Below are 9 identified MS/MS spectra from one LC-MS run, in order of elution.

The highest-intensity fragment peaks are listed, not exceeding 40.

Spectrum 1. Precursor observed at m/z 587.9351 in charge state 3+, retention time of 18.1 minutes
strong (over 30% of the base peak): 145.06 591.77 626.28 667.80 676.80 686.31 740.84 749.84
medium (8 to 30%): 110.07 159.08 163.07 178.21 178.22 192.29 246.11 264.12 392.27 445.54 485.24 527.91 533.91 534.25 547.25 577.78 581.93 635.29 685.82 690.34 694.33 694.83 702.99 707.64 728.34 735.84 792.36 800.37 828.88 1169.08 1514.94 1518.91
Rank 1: TTRHGHSGYGQSTQTGS
Reliability: high, 90%
Other contenders: none found
Error: +0.5 ppm | Share of listed intensity explained: 62% | Order taken from the database: T1-H6, S7-Q11
What each peak is: 163.07 y2 | 264.12 y3 | 690.34 b6 | 591.77 b11^2+ | 635.29 b12^2+ | 685.82 b13^2+ | 749.84 b14^2+ | 800.37 b15^2+ | 828.88 b16^2+ | 145.06 y2-H2O | 246.11 y3-H2O | 626.28 b12-H2O^2+ | 676.80 b13-H2O^2+ | 740.84 b14-H2O^2+ | 581.93 precursor-H2O^3+ | 159.08 int TG | 110.07 immonium H | 686.31 b13^2+ isotope

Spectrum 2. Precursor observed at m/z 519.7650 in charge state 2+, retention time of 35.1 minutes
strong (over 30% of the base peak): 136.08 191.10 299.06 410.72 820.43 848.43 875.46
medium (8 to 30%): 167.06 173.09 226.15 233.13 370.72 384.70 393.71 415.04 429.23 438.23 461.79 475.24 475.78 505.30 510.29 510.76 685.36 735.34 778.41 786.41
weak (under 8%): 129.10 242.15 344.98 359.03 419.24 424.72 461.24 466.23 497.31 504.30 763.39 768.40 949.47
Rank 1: YPSRSSGLTA
Reliability: very high, 99%
Other contenders: none found
Error: +1.2 ppm | Share of listed intensity explained: 56% | Order taken from the database: S3-G7
What each peak is: 191.10 y2 | 778.41 y8 | 875.46 y9 | 438.23 y9^2+ | 735.34 b7 | 848.43 b8 | 424.72 b8^2+ | 949.47 b9 | 475.24 b9^2+ | 173.09 y2-H2O | 429.23 y9-H2O^2+ | 466.23 b9-H2O^2+ | 233.13 a2 | 820.43 a8 | 510.76 precursor-H2O^2+ | 136.08 immonium Y

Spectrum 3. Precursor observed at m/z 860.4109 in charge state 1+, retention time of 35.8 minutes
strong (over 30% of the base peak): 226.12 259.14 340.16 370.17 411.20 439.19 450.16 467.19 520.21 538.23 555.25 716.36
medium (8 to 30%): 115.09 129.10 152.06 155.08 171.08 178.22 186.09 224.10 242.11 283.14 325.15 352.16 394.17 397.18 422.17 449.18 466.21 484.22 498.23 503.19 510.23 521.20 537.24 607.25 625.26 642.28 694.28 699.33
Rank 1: SGPQNASSL
Reliability: very high, 99%
Other contenders: none found
Error: +0.1 ppm | Share of listed intensity explained: 64% | Order taken from the database: S1-G2, S8-L9
What each peak is: 716.36 y7 | 242.11 b3 | 370.17 b4 | 484.22 b5 | 555.25 b6 | 642.28 b7 | 699.33 y7-NH3 | 352.16 b4-H2O | 466.21 b5-H2O | 467.19 b5-NH3 | 537.24 b6-H2O | 538.23 b6-NH3 | 625.26 b7-NH3 | 155.08 int GP | 186.09 int NA | 226.12 int PQ | 283.14 int GPQ | 340.16 int PQN | 397.18 int GPQN | 411.20 int PQNA | 498.23 int PQNAS

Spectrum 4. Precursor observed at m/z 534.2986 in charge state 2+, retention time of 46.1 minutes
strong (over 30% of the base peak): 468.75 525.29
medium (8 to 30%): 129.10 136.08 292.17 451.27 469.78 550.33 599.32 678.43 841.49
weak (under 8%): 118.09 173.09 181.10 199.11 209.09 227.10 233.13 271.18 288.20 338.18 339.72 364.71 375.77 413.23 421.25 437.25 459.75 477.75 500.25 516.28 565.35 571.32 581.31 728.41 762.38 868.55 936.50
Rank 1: EPYKVYRI
Reliability: very high, 99%
Other contenders: none found
Error: +1.4 ppm | Share of listed intensity explained: 85% | Order taken from the database: none
What each peak is: 288.20 y2 | 451.27 y3 | 550.33 y4 | 678.43 y5 | 339.72 y5^2+ | 841.49 y6 | 421.25 y6^2+ | 469.78 y7^2+ | 227.10 b2 | 936.50 b7 | 468.75 b7^2+ | 271.18 y2-NH3 | 209.09 b2-H2O | 500.25 b4-H2O | 599.32 b5-H2O | 762.38 b6-H2O | 459.75 b7-H2O^2+ | 199.11 a2 | 525.29 precursor-H2O^2+ | 292.17 int YK | 136.08 immonium Y

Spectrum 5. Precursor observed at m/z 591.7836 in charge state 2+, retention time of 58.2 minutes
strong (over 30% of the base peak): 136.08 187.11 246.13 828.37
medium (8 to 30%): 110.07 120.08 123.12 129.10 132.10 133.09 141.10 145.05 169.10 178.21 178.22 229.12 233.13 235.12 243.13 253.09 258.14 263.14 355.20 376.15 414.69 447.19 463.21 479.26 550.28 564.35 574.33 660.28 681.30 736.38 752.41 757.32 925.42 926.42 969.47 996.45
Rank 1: APYDPHFPAPA
Reliability: very high, 99%
Other contenders: none found
Error: +1.8 ppm | Share of listed intensity explained: 55% | Order taken from the database: A1-P2, Y3-D4, P5-H6, P10-A11
What each peak is: 187.11 y2 | 258.14 y3 | 355.20 y4 | 736.38 y7 | 169.10 b2 | 447.19 b4 | 681.30 b6 | 828.37 b7 | 414.69 b7^2+ | 925.42 b8 | 463.21 b8^2+ | 996.45 b9 | 141.10 a2 | 235.12 int PH | 376.15 int PYD | 550.28 int PHFPA | 110.07 immonium H | 120.08 immonium F | 136.08 immonium Y

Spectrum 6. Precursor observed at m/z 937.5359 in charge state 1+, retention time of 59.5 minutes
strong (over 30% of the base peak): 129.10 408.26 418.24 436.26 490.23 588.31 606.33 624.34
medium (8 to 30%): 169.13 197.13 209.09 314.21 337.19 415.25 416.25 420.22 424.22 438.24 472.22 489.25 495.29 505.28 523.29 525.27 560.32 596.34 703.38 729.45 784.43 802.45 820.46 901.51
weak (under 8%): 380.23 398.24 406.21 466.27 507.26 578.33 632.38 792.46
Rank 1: (pyro)-QPKVSTPVV
Reliability: very high, 99%
Other contenders: none found
Error: +0.6 ppm | Share of listed intensity explained: 62% | Order taken from the database: Q1-P2, P7-V8
What each peak is: 314.21 y3 | 415.25 y4 | 729.45 y7 | 209.09 b2 | 337.19 b3 | 436.26 b4 | 523.29 b5 | 624.34 b6 | 820.46 b8 | 418.24 b4-H2O | 505.28 b5-H2O | 606.33 b6-H2O | 703.38 b7-H2O | 802.45 b8-H2O | 408.26 a4 | 495.29 a5 | 596.34 a6 | 792.46 a8 | 169.13 int PV-CO | 197.13 int PV | 416.25 int KVST

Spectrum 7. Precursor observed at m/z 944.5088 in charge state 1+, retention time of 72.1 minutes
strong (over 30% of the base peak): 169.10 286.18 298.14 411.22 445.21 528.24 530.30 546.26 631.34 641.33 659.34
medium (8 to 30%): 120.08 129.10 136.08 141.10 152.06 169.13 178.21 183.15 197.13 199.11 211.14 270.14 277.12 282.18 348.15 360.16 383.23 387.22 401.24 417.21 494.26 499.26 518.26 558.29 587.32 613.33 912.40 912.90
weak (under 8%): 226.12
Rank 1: LPAEFTPAV
Reliability: very high, 99%
Other contenders: none found
Error: +0.0 ppm | Share of listed intensity explained: 67% | Order taken from the database: L1-P2, P7-V9
What each peak is: 286.18 y3 | 387.22 y4 | 211.14 b2 | 282.18 b3 | 411.22 b4 | 558.29 b5 | 659.34 b6 | 641.33 b6-H2O | 183.15 a2 | 383.23 a4 | 530.30 a5 | 631.34 a6 | 270.14 int TPA | 298.14 int PAE | 348.15 int AEF | 417.21 int FTPA | 445.21 int PAEF | 546.26 int PAEFT | 120.08 immonium F

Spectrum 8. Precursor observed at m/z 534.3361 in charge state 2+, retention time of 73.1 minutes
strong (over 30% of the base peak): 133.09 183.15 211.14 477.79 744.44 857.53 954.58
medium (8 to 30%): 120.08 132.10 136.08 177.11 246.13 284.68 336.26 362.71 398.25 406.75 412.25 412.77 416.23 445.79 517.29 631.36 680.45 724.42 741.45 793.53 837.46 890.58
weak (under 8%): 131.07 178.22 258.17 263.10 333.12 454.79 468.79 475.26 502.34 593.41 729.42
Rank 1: LPILRPM(ox)VL
Reliability: very high, 99%
Other contenders: none found
Error: +0.3 ppm | Share of listed intensity explained: 63% | Order taken from the database: P6-V8
What each peak is: 132.10 y1 | 475.26 y4 | 631.36 y5 | 744.44 y6 | 857.53 y7 | 954.58 y8 | 477.79 y8^2+ | 211.14 b2 | 593.41 b5 | 468.79 b8^2+ | 680.45 y6-CH4SO | 793.53 y7-CH4SO | 890.58 y8-CH4SO | 445.79 y8-CH4SO^2+ | 183.15 a2 | 502.34 precursor-CH4SO^2+ | 724.42 int PILRPM(ox)

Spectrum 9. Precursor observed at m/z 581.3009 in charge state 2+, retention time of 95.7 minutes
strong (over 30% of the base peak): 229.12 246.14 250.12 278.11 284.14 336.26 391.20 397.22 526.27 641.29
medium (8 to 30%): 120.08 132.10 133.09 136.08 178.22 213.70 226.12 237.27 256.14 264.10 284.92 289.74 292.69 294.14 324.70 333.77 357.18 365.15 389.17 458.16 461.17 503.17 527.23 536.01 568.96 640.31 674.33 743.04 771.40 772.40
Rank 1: NYIPWIENI
Reliability: very high, 99%
Other contenders: none found
Error: +0.5 ppm | Share of listed intensity explained: 48% | Order taken from the database: N1-Y2, P4-W5, I6-E7
What each peak is: 132.10 y1 | 246.14 y2 | 771.40 y6 | 278.11 b2 | 391.20 b3 | 674.33 b5 | 229.12 y2-NH3 | 357.18 y3-H2O | 250.12 a2 | 397.22 int IPW | 526.27 int PWIE | 640.31 int PWIEN | 136.08 immonium Y

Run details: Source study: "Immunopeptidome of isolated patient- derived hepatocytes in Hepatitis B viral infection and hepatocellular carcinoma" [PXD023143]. Organism of origin: Homo sapiens. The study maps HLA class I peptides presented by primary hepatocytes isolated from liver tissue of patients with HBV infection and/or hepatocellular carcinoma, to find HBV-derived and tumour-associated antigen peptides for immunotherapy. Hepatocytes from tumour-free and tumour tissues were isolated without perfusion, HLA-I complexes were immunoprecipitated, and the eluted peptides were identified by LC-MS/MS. Sample conditions: extract: HLA-I bound peptides (immunoprecipitation). Protease: none. Instrument: Orbitrap Fusion Lumos; fragmentation: HCD.